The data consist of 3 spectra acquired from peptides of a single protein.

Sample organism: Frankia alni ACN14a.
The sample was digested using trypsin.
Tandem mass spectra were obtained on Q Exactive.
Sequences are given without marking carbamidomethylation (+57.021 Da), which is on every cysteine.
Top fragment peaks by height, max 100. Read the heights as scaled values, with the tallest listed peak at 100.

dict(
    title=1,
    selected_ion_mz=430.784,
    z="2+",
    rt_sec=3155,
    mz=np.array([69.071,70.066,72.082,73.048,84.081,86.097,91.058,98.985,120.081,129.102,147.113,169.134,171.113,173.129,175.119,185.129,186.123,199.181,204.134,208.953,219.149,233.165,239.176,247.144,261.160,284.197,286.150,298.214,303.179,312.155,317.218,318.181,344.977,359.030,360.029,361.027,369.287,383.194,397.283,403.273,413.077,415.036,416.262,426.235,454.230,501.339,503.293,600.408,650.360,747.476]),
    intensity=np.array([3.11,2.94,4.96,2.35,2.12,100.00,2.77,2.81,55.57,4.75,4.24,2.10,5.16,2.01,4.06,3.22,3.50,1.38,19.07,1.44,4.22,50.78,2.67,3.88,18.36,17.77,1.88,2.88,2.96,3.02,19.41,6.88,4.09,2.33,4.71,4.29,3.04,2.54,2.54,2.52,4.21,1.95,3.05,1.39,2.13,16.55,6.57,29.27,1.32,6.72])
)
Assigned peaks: 147.11 y1, 204.13 y2, 317.22 y3, 501.34 y5, 600.41 y6, 747.48 y7, 261.16 b2, 129.10 y1-H2O, 186.12 y2-H2O, 233.17 a2, 171.11 int. VA, 185.13 int. AL, 219.15 int. FV-CO, 247.14 int. FV, 284.20 int. VAL, 298.21 int. ALL, 318.18 int. FVA, 397.28 int. VALL, 72.08 imm(V), 84.08 imm(K-NH3), 86.10 imm(L/I), 120.08 imm(F)
Proposed sequence: IFVALLGK, probability 0.99
Probable co-eluting peptide: APVDAIAFSLQR/3 at m/z 429.91, with 175.12 y1, 303.18 y2, 383.19 b4, 416.26 y3, 454.23 b5, 503.29 y4, 650.36 y5

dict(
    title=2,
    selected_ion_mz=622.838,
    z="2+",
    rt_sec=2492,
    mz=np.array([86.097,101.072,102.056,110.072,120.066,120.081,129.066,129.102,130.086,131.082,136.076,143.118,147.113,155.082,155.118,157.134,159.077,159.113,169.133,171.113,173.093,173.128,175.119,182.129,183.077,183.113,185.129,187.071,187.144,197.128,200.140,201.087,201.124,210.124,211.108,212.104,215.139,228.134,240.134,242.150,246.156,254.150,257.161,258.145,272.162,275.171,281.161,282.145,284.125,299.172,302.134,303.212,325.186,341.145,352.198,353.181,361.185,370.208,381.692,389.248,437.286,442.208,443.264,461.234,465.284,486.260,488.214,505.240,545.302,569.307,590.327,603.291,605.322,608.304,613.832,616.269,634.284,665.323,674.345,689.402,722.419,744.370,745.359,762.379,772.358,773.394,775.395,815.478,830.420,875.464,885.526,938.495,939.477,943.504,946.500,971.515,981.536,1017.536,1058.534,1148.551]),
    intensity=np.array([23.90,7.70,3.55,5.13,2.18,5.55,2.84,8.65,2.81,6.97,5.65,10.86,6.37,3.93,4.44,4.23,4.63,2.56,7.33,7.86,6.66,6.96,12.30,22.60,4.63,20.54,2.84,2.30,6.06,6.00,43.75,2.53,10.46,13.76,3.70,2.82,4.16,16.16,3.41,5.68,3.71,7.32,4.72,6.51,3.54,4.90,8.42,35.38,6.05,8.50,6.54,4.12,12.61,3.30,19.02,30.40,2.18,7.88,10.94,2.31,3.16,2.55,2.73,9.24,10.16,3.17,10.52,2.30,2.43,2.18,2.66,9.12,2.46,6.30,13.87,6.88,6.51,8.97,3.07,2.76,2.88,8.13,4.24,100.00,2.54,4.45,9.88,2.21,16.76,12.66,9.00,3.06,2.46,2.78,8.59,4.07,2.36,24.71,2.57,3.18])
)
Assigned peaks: 147.11 y1, 275.17 y2, 461.23 y4, 608.30 y5, 665.32 y6, 762.38 y7, 381.69 y7²⁺, 875.46 y8, 946.50 y9, 1017.54 y10, 228.13 b2, 299.17 b3, 370.21 b4, 129.10 y1-H2O, 130.09 y1-NH3, 257.16 y2-H2O, 258.15 y2-NH3, 744.37 y7-H2O, 210.12 b2-H2O, 211.11 b2-NH3, 281.16 b3-H2O, 282.15 b3-NH3, 352.20 b4-H2O, 353.18 b4-NH3, 465.28 b5-H2O, 101.07 a1, 200.14 a2, 613.83 parent-H2O²⁺, 143.12 int. VA-CO, 155.08 int. PG, 157.13 int. AL-CO, 159.08 int. GE-CO, 171.11 int. VA, 185.13 int. AL, 187.07 int. GE, 242.15 int. VAA, 488.21 int. PGFGE, 616.27 int. PGFGEQ, 86.10 imm(L/I), 102.06 imm(E), 120.08 imm(F)
Proposed sequence: QVAALPGFGEQK, probability 0.99

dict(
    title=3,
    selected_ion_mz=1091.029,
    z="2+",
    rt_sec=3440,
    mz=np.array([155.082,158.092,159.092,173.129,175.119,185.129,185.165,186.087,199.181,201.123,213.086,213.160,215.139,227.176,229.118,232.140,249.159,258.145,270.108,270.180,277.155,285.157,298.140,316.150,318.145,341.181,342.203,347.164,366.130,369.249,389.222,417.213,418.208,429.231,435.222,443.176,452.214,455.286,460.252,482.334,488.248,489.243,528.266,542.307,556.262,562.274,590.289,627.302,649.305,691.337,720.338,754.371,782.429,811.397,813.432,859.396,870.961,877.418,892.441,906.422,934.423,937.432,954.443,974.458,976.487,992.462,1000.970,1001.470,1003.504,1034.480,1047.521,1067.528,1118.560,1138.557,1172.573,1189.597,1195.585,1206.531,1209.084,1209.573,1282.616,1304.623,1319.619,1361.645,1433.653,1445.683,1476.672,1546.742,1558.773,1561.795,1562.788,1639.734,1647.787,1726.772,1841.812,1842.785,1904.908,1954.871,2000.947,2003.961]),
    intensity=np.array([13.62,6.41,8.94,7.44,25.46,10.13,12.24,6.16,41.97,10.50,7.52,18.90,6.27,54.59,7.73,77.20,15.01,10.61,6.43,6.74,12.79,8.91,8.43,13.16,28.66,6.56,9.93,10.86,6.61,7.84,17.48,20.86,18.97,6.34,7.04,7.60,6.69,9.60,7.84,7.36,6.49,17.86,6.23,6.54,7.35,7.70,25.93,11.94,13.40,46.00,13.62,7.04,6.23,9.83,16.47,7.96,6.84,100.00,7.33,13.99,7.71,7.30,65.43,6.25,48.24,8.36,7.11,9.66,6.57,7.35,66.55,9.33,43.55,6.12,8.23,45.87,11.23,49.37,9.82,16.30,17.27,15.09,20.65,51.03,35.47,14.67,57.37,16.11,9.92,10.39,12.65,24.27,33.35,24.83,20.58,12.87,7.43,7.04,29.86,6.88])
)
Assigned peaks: 175.12 y1, 232.14 y2, 347.16 y3, 418.21 y4, 489.24 y5, 590.29 y6, 691.34 y7, 976.49 y9, 1047.52 y10, 1118.56 y11, 1189.60 y12, 1361.65 y14, 1476.67 y15, 1639.73 y16, 1726.77 y17, 1954.87 y19, 1034.48 y20²⁺, 227.18 b2, 455.29 b4, 992.46 b9, 158.09 y1-NH3, 1172.57 y12-NH3, 199.18 a2, 201.12 int. LD-CO, 229.12 int. LD, 298.14 int. LDS-H2O, 316.15 int. LDS, 342.20 int. LLD, 366.13 int. DSY, 429.23 int. LLDS, 488.25 int. VWTT, 159.09 imm(W)
Proposed sequence: LLLDSYDGDAAAVWTTAADGR, probability 0.99

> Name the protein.
HhH-GPD domain-containing protein (FRAAL0558, Q0RT68).

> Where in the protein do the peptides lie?
LLLDSYDGDAAAVWTTAADGR (99-119), QVAALPGFGEQK (124-135), IFVALLGK (138-145).

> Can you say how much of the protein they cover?
The protein has 195 residues and they cover 41 of them (21%).